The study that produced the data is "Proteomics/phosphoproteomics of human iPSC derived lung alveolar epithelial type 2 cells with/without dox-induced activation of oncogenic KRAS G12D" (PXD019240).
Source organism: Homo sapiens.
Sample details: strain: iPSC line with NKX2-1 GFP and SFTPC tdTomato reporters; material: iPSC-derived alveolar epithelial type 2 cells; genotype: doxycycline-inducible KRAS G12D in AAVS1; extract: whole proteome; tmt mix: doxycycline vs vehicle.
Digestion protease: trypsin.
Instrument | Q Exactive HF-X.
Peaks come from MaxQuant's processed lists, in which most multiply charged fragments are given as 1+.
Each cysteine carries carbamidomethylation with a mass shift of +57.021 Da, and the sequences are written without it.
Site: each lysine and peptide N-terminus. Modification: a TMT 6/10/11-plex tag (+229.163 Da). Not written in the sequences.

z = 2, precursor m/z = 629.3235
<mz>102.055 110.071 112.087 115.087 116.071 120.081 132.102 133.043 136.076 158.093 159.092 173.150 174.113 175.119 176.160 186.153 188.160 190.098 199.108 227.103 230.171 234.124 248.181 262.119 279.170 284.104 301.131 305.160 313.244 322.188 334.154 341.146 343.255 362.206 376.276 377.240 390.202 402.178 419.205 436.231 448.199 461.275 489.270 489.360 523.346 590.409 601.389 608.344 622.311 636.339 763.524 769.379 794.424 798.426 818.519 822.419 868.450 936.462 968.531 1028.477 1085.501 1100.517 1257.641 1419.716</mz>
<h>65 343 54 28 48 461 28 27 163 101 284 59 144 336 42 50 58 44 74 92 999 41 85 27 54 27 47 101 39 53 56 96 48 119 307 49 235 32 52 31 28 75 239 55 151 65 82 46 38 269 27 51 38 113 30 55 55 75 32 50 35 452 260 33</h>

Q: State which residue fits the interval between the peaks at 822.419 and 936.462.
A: A residue mass of 114.043, that of asparagine (N), matches the observed gap of 114.043.

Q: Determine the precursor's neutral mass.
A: 1256.632 Da, i.e. (m/z − 1.00728) × 2.

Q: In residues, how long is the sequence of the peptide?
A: 7 residues long.

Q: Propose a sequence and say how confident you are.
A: CVFWNFR, probability 99%

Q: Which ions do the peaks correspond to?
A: 230.171: cleaved tag, 120.081: Imm-F, 175.119: y1, 159.092: Imm-W, 636.339: b3, 1257.641: parent, 489.270: b2, 390.202: b1, 362.206: a1, 305.160: y2-NH3, 158.093: y1-NH3, 461.275: a2, 936.462: b5, 868.450: y6, 822.419: b4, 112.087: Imm-R-NH3, 322.188: y2, 419.205: y3-NH3, 769.379: y5, 608.344: a3, 622.311: y4, 794.424: a4, 436.231: y3, 448.199: internal FWN, 133.043: Imm-C(cam)